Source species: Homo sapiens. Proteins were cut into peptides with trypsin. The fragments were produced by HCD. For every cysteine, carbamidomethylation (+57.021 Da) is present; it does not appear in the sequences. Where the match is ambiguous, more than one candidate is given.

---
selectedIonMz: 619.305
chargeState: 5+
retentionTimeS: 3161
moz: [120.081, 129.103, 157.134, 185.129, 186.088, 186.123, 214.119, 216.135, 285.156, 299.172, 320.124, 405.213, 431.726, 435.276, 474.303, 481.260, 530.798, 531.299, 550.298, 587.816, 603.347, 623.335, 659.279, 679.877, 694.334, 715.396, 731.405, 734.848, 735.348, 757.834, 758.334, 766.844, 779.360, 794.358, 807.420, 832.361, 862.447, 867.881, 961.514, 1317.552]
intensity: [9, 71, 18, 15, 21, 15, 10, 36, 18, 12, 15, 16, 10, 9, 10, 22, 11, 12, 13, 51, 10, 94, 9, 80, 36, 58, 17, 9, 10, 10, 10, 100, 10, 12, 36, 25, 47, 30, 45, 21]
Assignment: SKPDKDLLM[+15.9949]EEDDMALANVVMQEAQKK
Certainty: 90%
Modifications: oxidation on M9
Formula: C129H218N34O47S3
Matched intensity: 81%
Neutral mass: 3091.489 Da
Residues whose order the peaks leave open: S1-K2, P3-D13, A24-K27
Assignments: y4 = 474.303; y5 = 603.347; y6 = 731.405; y7 = 862.447; y7++ = 431.726; y8 = 961.514; y8++ = 481.260; y9++ = 530.798; y10++ = 587.816; y11++ = 623.335; y12++ = 679.877; y13++ = 715.396; b2 = 216.135; b13++ = 766.844; b14++ = 832.361; b15++ = 867.881; y1-H2O = 129.103; b13-H2O++ = 757.834; b13-NH3++ = 758.334; int AL-CO = 157.134; int AL = 185.129; int AN = 186.088; int NV-CO = 186.123; int NV = 214.119; int ANV = 285.156; int LAN = 299.172; y9++ 13C = 531.299